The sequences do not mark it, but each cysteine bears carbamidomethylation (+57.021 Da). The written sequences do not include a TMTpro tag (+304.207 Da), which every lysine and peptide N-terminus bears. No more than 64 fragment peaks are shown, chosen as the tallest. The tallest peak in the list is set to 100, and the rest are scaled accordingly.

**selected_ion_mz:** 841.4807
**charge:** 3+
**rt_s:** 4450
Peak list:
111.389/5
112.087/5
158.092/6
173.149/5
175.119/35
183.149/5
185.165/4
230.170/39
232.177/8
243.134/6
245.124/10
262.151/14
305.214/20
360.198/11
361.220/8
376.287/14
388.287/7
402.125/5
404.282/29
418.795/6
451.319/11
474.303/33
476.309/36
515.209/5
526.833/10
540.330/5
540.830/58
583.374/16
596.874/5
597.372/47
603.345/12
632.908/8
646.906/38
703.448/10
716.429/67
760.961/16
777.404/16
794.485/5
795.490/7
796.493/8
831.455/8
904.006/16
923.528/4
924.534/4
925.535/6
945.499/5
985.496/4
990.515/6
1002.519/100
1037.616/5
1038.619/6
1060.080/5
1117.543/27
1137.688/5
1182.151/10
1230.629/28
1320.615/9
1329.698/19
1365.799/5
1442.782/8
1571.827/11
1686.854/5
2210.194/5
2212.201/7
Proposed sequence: VKDEIVLDGNDIELVSR
Confidence in the match: 99%
Theoretical neutral mass: 2521.4249 Da; Matched intensity: 76%; Bond coverage: 16 of 16; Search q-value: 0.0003
Fragment annotation: y1 175.119 | y2 262.151 | y3 361.220 | y4 474.303 | y5 603.345 | y6 716.429 | y7 831.455 | y8 945.499 | y9 1002.519 | y10 1117.543 | y11 1230.629 | y12 1329.698 | y13 1442.782 | y14 1571.827 | y15 1686.854 | y16²⁺ 1060.080 | b1 404.282 | b2²⁺ 418.795 | b3²⁺ 476.309 | b4²⁺ 540.830 | b5²⁺ 597.372 | b6²⁺ 646.906 | b7²⁺ 703.448 | b8²⁺ 760.961 | b11²⁺ 904.006 | y1-NH3 158.092 | y2-NH3 245.124 | y9-NH3 985.496 | y14-H2O²⁺ 777.404 | a1 376.287 | int. EI 243.134 | int. DGND 402.125 | imm. R-NH3 112.087 | cleaved tag 305.214

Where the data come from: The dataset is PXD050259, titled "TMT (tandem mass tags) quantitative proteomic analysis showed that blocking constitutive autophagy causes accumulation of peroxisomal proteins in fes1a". The sample was obtained from Arabidopsis thaliana. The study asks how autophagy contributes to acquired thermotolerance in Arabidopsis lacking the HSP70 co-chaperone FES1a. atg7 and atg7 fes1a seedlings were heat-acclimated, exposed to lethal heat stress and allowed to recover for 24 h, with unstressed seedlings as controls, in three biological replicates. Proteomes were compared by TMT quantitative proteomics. Recorded for this sample: material: seedlings; medium: MS solid medium. Proteins were digested with trypsin. The fragmentation method was HCD, and the measurements were made on Q Exactive HF.